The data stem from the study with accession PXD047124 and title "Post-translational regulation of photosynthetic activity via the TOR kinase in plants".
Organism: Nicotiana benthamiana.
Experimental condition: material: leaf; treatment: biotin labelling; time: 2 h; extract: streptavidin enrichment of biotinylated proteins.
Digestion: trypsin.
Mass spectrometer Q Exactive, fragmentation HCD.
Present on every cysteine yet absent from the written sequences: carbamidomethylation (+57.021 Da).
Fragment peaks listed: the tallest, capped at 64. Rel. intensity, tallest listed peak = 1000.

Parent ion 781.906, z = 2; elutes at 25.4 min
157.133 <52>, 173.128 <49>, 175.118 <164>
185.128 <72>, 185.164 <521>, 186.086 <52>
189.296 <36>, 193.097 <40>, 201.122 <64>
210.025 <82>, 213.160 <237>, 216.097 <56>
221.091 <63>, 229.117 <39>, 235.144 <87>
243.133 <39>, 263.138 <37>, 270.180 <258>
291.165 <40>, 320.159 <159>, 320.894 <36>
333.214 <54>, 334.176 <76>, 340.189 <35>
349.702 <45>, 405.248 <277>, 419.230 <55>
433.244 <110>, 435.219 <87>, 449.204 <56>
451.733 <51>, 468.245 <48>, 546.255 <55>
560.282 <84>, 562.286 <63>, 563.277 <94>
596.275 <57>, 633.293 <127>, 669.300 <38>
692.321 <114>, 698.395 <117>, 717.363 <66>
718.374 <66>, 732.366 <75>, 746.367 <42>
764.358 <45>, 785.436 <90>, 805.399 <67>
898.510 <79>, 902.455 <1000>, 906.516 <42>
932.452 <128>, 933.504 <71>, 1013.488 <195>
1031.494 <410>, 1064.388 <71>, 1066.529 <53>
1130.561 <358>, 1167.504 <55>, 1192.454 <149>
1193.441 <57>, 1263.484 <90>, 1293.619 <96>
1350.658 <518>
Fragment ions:
185.164	a2
186.086	internal QG
193.097	internal GY-CO
201.122	internal VE-CO
213.160	b2
221.091	internal GY
229.117	internal VE
235.144	internal YV-CO
243.133	internal LE
263.138	internal YV
270.180	b3
291.165	y3
320.159	internal GYV
334.176	internal IGY
405.248	a4
433.244	b4
435.219	y5
449.204	internal GYVE
451.733	y9²⁺
468.245	internal PLEQ
546.255	y6-NH3
563.277	y6
692.321	y7
732.366	y14²⁺
805.399	y8
902.455	y9
1013.488	y10-H2O
1031.494	y10
1130.561	y11
1293.619	y12
1350.658	y13
Proposed sequence: VIGYVEPLEQGSGSK
Chance of being right: 0.99
Modifications: none | Elemental formula: C69H111N17O24 | Theoretical neutral mass: 1561.7988 Da | Share of listed intensity explained: 70% | Backbone bonds with an ion: 11 of 14 | Source protein: Elongation factor G, mitochondrial (LOC107810234, A0A1S4BNL3) | Residues: 573-587 | Precursor neutral mass: 1561.797 Da | Order not shown by the fragments: G11-S12, G13-K15